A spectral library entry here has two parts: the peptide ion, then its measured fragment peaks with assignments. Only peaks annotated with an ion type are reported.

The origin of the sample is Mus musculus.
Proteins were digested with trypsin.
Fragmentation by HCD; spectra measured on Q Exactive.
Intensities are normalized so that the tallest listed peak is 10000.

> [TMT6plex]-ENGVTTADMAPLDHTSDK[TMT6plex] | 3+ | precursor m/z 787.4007
104.0534 Th, 1793 imm(M)
110.0717 Th, 5620 imm(H)
145.0973 Th, 262 internal-TA-CO
173.0922 Th, 665 internal-TA
175.1081 Th, 307 internal-TT-CO
183.1494 Th, 1694 internal-PL-CO
185.0921 Th, 763 internal-TT-H2O
203.1028 Th, 648 internal-TT
211.1444 Th, 732 internal-PL
225.0983 Th, 1091 internal-DH-CO
230.1703 Th, 6055 tag ion
239.1141 Th, 869 internal-HT
247.0747 Th, 289 internal-DM
253.0932 Th, 2385 internal-DH
288.1191 Th, 1362 internal-TAD
326.1712 Th, 2695 internal-PLD
331.2178 Th, 741 a1
336.1310 Th, 341 internal-DHT-H2O
354.1411 Th, 358 internal-DHT
359.2130 Th, 1470 b1
366.1774 Th, 274 internal-LDH
376.2759 Th, 10000 y1
389.1672 Th, 1274 internal-TTAD
397.2083 Th, 265 internal-APLD
399.7193 Th, 2690 y5-H2O^2
408.7248 Th, 1194 y5^2
441.1740 Th, 321 internal-DHTS
445.2613 Th, 306 a2
457.2331 Th, 1206 y6-H2O^2
463.2298 Th, 723 internal-PLDH
466.2379 Th, 516 y6^2
473.2562 Th, 1013 b2
491.3026 Th, 1791 y2
502.2806 Th, 330 a3
513.7752 Th, 394 y7-H2O^2
530.2778 Th, 3176 b3
560.3239 Th, 337 y3-H2O
562.3013 Th, 1422 y8-H2O^2
571.3064 Th, 1917 y8^2
578.3352 Th, 6890 y3
601.3509 Th, 2166 a4
606.8262 Th, 287 y9^2
629.3458 Th, 6069 b4
661.3718 Th, 891 y4-H2O
679.3826 Th, 6499 y4
712.3824 Th, 1031 b5-H2O
730.3939 Th, 2480 b5
798.4311 Th, 792 y5-H2O
813.4308 Th, 1007 b6-H2O
816.4415 Th, 3123 y5
831.4422 Th, 977 b6
884.4683 Th, 378 b7-H2O
902.4788 Th, 851 b7
913.4567 Th, 415 y6-H2O
931.4686 Th, 1372 y6
999.4951 Th, 354 b8-H2O
1000.4819 Th, 505 b8-NH3
1017.5058 Th, 8672 b8
1044.5537 Th, 383 y7
1123.5939 Th, 379 y8-H2O
1141.6062 Th, 1273 y8
1148.5466 Th, 1741 b9
1219.5834 Th, 1676 b10
Conf.: very strong, 99%

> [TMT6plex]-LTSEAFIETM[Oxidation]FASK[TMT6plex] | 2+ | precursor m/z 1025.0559
120.0812 Th, 784 imm(F)
230.1703 Th, 10000 tag ion
315.2596 Th, 1415 a1
343.2535 Th, 2382 b1
376.2762 Th, 2559 y1
416.3088 Th, 390 a2
444.3034 Th, 1786 b2
463.3079 Th, 2715 y2
531.3361 Th, 703 b3
534.3471 Th, 1370 y3
660.3777 Th, 2952 b4
681.4099 Th, 634 y4
731.4140 Th, 3340 b5
764.4515 Th, 699 y5-CH4SO
878.4794 Th, 2600 b6
991.5585 Th, 523 b7
993.0521 Th, 1805 precursor-CH4SO^2
993.5598 Th, 3760 precursor-CH4SO^2 13C
994.5441 Th, 1517 y7-CH4SO
1120.6141 Th, 469 b8
1121.6176 Th, 490 b8 13C
Conf.: very strong, 99%

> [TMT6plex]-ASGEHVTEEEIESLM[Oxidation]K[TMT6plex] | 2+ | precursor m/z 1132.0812
110.0718 Th, 1407 imm(H)
209.1399 Th, 366 internal-HV-CO
230.1704 Th, 10000 tag ion
231.0978 Th, 129 internal-TE
237.1350 Th, 495 internal-HV
241.0822 Th, 134 internal-EE-H2O
249.0981 Th, 125 internal-EH-H2O
259.0924 Th, 259 internal-EE
267.1091 Th, 232 internal-EH
273.2125 Th, 2729 a1
301.2075 Th, 2678 b1
324.1301 Th, 273 internal-GEH
360.2446 Th, 710 a2
376.2759 Th, 4414 y1
388.2395 Th, 1959 b2
411.1627 Th, 431 internal-SGEH
417.2669 Th, 299 a3
445.2614 Th, 2054 b3
459.3132 Th, 4822 y2-CH4SO
489.1830 Th, 225 internal-TEEE
523.3101 Th, 446 y2
546.3093 Th, 2983 a4
572.3979 Th, 1550 y3-CH4SO
574.3041 Th, 7427 b4
585.2847 Th, 502 b9^2
636.3951 Th, 130 y3
649.8066 Th, 1132 b10^2
659.4295 Th, 3721 y4-CH4SO
683.3680 Th, 3293 a5
693.3523 Th, 380 b5-H2O
706.3488 Th, 272 b11^2
711.3627 Th, 7705 b5
723.4264 Th, 415 y4
782.4361 Th, 1307 a6
788.4722 Th, 1654 y5-CH4SO
810.4310 Th, 3052 b6
852.4709 Th, 255 y5
893.4678 Th, 626 b7-H2O
901.5554 Th, 1201 y6-CH4SO
911.4770 Th, 845 b7
1022.5128 Th, 425 b8-H2O
1030.5979 Th, 848 y7-CH4SO
1040.5212 Th, 994 b8
1100.0815 Th, 4766 precursor-CH4SO^2
1159.6344 Th, 718 y8-CH4SO
1169.5656 Th, 845 b9
1288.6831 Th, 451 y9-CH4SO
1298.6113 Th, 980 b10
1389.7322 Th, 1632 y10-CH4SO
1411.6914 Th, 652 b11
1453.7256 Th, 334 y10
1488.8003 Th, 600 y11-CH4SO
1540.7278 Th, 621 b12
1609.7500 Th, 251 b13-H2O
1625.8551 Th, 546 y12-CH4SO
1722.8281 Th, 127 b14-H2O
1723.8395 Th, 215 b14-H2O 13C
1823.8789 Th, 212 b15-CH4SO
Conf.: very strong, 99%

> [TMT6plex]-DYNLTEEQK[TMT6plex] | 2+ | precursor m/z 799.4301
102.0557 Th, 147 imm(E)
136.0759 Th, 1216 imm(Y)
230.1705 Th, 10000 tag ion
345.1974 Th, 4766 b1
376.2761 Th, 3509 y1
480.2655 Th, 1218 a2
486.3257 Th, 154 y2-H2O
487.3064 Th, 720 y2-NH3
504.3357 Th, 2062 y2
508.2607 Th, 1602 b2
594.3094 Th, 788 a3
615.3690 Th, 528 y3-H2O
622.3040 Th, 4024 b3
633.3768 Th, 1632 y3
707.3944 Th, 1231 a4
735.3876 Th, 1639 b4
744.4073 Th, 137 y4-H2O
762.4163 Th, 669 y4
790.4203 Th, 204 precursor-H2O^2
790.9156 Th, 768 precursor-NH3^2
818.4269 Th, 517 b5-H2O
836.4373 Th, 577 b5
863.4667 Th, 1401 y5
965.4793 Th, 1101 b6
976.5521 Th, 614 y6
1066.5337 Th, 175 a7
1073.5731 Th, 351 y7-NH3
1090.5955 Th, 494 y7
1094.5221 Th, 784 b7
1222.5847 Th, 139 b8
1253.6599 Th, 673 y8
Conf.: very strong, 99%

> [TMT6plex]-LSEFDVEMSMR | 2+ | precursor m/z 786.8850
102.0554 Th, 357 imm(E)
104.0534 Th, 1050 imm(M)
112.0874 Th, 527 imm(R-NH3)
120.0812 Th, 754 imm(F)
157.1086 Th, 205 y1-H2O
158.0925 Th, 1504 y1-NH3
175.1191 Th, 3904 y1
187.1077 Th, 219 internal-DV-CO
189.0868 Th, 114 internal-SE-CO
191.0850 Th, 727 internal-MS-CO
201.0694 Th, 163 internal-MS-H2O
201.1238 Th, 196 internal-VE-CO
215.1031 Th, 170 internal-DV
217.0822 Th, 380 internal-SE
219.0800 Th, 579 internal-MS
229.1184 Th, 576 internal-VE
230.1704 Th, 10000 tag ion
263.1031 Th, 296 internal-FD
289.1331 Th, 976 y2-NH3
306.1598 Th, 548 y2
315.2596 Th, 2397 a1
343.2545 Th, 2559 b1
360.1588 Th, 114 internal-VEM
375.1810 Th, 134 y3-H2O
376.1655 Th, 705 y3-NH3
393.1918 Th, 441 y3
402.2920 Th, 417 a2
412.2752 Th, 194 b2-H2O
430.2867 Th, 1307 b2
479.1786 Th, 387 internal-SEFD
506.2212 Th, 244 y4-H2O
507.2049 Th, 470 y4-NH3
524.2325 Th, 2935 y4
531.3351 Th, 708 a3
541.3192 Th, 204 b3-H2O
559.3298 Th, 1996 b3
653.2747 Th, 349 y5
678.4026 Th, 395 a4
706.3981 Th, 682 b4
734.3331 Th, 144 y6-H2O
735.3237 Th, 151 y6-NH3
752.3434 Th, 4175 y6
777.8764 Th, 290 precursor-H2O^2
803.4123 Th, 205 b5-H2O
821.4248 Th, 6074 b5
850.3418 Th, 218 y7-NH3
867.3700 Th, 418 y7
892.4984 Th, 232 a6
920.4927 Th, 1460 b6
1014.4396 Th, 727 y8
1021.5435 Th, 260 a7
1049.5350 Th, 1763 b7
1143.4805 Th, 209 y9
1180.5757 Th, 263 b8
1230.5126 Th, 984 y10
1249.5947 Th, 225 b9-H2O
1267.6029 Th, 183 b9
Conf.: very strong, 99%